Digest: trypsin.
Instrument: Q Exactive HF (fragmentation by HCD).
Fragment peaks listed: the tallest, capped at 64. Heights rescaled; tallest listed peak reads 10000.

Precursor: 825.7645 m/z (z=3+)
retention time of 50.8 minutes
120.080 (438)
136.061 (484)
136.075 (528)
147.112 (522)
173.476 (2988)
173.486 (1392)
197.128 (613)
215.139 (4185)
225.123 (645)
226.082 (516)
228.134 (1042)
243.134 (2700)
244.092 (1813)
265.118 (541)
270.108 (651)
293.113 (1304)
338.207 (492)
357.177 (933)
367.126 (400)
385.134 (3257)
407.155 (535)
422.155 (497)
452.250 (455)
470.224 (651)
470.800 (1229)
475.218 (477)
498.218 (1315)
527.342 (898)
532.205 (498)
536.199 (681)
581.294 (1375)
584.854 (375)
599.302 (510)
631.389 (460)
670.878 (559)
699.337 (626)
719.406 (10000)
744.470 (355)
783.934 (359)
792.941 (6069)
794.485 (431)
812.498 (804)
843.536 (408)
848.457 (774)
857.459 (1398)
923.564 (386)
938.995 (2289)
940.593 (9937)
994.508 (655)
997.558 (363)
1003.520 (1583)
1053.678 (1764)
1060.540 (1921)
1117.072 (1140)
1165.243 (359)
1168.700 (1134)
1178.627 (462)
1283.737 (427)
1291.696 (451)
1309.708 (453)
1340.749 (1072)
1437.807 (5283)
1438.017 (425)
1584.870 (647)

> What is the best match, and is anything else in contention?
ELLNEYEFPGDDIPVIRGSALK
Estimated probability: 99%

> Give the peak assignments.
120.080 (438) [imm. F]
136.061 (484) [unknown]
136.075 (528) [imm. Y]
147.112 (522) [y1]
173.476 (2988) [unknown]
173.486 (1392) [unknown]
197.128 (613) [PV internal]
215.139 (4185) [a2]
225.123 (645) [b2-H2O]
226.082 (516) [NE-H2O internal]
228.134 (1042) [LN internal]
243.134 (2700) [b2]
244.092 (1813) [NE internal]
265.118 (541) [EY-CO internal]
270.108 (651) [PGD internal]
293.113 (1304) [EY internal]
338.207 (492) [b3-H2O]
357.177 (933) [LNE internal]
367.126 (400) [unknown]
385.134 (3257) [PGDD internal]
407.155 (535) [NEY internal]
422.155 (497) [EYE internal]
452.250 (455) [b4-H2O]
470.224 (651) [unknown]
470.800 (1229) [y9^2]
475.218 (477) [unknown]
498.218 (1315) [PGDDI internal]
527.342 (898) [y10^2]
532.205 (498) [unknown]
536.199 (681) [NEYE internal]
581.294 (1375) [b5-H2O]
584.854 (375) [y11^2]
599.302 (510) [b5]
631.389 (460) [y6]
670.878 (559) [y13^2]
699.337 (626) [unknown]
719.406 (10000) [y14^2]
744.470 (355) [y7]
783.934 (359) [y15-H2O^2]
792.941 (6069) [y15^2]
794.485 (431) [unknown]
812.498 (804) [unknown]
843.536 (408) [y8]
848.457 (774) [y16-H2O^2]
857.459 (1398) [y16^2]
923.564 (386) [y9-NH3]
938.995 (2289) [y17^2]
940.593 (9937) [y9]
994.508 (655) [y18-H2O^2]
997.558 (363) [unknown]
1003.520 (1583) [y18^2]
1053.678 (1764) [y10]
1060.540 (1921) [y19^2]
1117.072 (1140) [y20^2]
1165.243 (359) [unknown]
1168.700 (1134) [y11]
1178.627 (462) [unknown]
1283.737 (427) [y12]
1291.696 (451) [unknown]
1309.708 (453) [unknown]
1340.749 (1072) [y13]
1437.807 (5283) [y14]
1438.017 (425) [unknown]
1584.870 (647) [y15]

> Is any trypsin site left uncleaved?
1, on the C-terminal side of R17.